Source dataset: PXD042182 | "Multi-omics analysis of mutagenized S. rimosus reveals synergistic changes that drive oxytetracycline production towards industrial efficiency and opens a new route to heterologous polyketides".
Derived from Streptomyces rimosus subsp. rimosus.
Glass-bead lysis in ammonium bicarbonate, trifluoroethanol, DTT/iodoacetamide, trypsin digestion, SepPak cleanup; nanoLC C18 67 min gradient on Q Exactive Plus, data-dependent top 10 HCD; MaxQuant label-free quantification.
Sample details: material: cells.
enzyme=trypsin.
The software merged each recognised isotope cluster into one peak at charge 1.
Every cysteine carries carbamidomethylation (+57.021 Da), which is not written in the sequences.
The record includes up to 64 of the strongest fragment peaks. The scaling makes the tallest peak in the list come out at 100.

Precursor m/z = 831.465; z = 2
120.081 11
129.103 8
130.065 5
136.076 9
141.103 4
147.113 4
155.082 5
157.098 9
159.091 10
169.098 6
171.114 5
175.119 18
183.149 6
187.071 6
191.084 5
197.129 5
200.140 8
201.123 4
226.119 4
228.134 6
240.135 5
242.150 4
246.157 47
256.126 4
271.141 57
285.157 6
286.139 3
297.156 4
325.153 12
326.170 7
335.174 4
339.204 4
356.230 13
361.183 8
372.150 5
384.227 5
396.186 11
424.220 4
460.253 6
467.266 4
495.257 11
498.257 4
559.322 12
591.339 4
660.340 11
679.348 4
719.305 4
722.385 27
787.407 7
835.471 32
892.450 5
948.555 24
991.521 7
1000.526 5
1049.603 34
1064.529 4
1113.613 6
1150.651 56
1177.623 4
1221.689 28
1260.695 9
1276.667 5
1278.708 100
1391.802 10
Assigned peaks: 175.12: y1, 246.16: y2, 361.18: y3, 460.25: y4, 559.32: y5, 722.39: y6, 835.47: y7, 948.56: y8, 1049.60: y9, 1150.65: y10, 1221.69: y11, 1278.71: y12, 1391.80: y13, 157.10: b2, 271.14: b3, 384.23: b4, 1260.70: y12-H2O, 424.22: b5-NH3, 495.26: b6-NH3, 129.10: a2, 356.23: a4, 171.11: int LG, 187.07: int DA, 200.14: int NL-CO, 228.13: int NL, 242.15: int LGA, 285.16: int GNL, 286.14: int VDA, 136.08: Imm-Y
Putative peptide: VGNLGATTLLYVVDAR
Confidence: 0.99
Runners-up: n/a
Molecular formula: C74H124N20O23 | Theoretical neutral mass: 1660.9148 Da | Explained intensity: 74% | Cleavages seen: 14 of 15